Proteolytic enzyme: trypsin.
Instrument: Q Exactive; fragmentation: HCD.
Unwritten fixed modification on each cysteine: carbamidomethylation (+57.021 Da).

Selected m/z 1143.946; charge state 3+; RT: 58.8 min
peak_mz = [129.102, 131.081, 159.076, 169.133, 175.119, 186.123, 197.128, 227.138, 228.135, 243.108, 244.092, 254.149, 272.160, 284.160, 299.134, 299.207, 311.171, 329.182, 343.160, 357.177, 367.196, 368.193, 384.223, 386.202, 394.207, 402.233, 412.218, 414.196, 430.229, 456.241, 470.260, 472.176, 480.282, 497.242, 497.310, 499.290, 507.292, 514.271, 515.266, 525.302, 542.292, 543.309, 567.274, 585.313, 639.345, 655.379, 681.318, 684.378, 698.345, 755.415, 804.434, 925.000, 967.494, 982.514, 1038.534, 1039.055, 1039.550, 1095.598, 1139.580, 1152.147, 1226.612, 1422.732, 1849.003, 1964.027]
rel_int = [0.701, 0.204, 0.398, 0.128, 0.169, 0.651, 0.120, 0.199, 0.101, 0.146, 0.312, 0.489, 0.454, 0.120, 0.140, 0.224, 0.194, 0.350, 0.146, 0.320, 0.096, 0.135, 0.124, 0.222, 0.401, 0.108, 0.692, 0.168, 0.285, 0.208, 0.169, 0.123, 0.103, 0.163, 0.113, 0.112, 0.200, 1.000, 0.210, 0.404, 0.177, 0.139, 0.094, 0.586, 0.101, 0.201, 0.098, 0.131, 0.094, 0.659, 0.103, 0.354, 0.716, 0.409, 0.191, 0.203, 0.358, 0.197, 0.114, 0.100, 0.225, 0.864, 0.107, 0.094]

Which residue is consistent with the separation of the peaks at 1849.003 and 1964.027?
Delta = 115.024; match: asparagine (N) with deamidation (residue mass 115.027).

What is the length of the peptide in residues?
Peptide length = 34 residues.

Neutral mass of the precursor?
3428.816 Da. Working: subtract the proton mass 1.00728 from the m/z, then multiply by 3.

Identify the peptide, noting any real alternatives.
SALGTLNQNDLLLLN(+0.98)GALGKPVSTAPDAVAPQNR
Posterior probability: 0.99
Runners-up: none close

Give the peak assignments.
y(1) at 175.119 | y(4) at 514.271 | y(5) at 585.313 | y(6) at 684.378 | y(7) at 755.415 | y(9) at 967.494 | y(10) at 1038.534 | y(11) at 1139.580 | y(12) at 1226.612 | y(14) at 1422.732 | y(16)^2 at 804.434 | y(19) at 1849.003 | y(19)^2 at 925.000 | y(20) at 1964.027 | y(20)^2 at 982.514 | y(21)^2 at 1039.055 | y(22)^2 at 1095.598 | y(23)^2 at 1152.147 | b(2) at 159.076 | b(3) at 272.160 | b(4) at 329.182 | b(5) at 430.229 | b(6) at 543.309 | y(4)-17 at 497.242 | b(3)-18 at 254.149 | b(4)-18 at 311.171 | b(5)-18 at 412.218 | b(6)-18 at 525.302 | b(7)-18 at 639.345 | a(2) at 131.081 | a(5) at 402.233 | int(PV-28) at 169.133 | int(GK) at 186.123 | int(PV) at 197.128 | int(LN) at 228.135 | int(NQ) at 243.108 | int(N(+0.98)GA) at 244.092 | int(PVS) at 284.160 | int(LGK) at 299.207 | int(NDL) at 343.160 | int(LN(+0.98)GA) at 357.177 | int(GTLN) at 386.202 | int(NDLL) at 456.241 | int(NQND) at 472.176 | y(21)^2 13C at 1039.550

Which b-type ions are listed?
b2, b3, b4, b5 and b6.

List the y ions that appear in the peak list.
y1, y4, y5, y6, y7, y9, y10, y11, y12, y14, y16, y19, y20, y21, y22 and y23.

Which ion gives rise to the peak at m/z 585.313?
The ion at m/z 585.313 is y(5), corresponding to the last 5 residues (APQNR), charge 1+.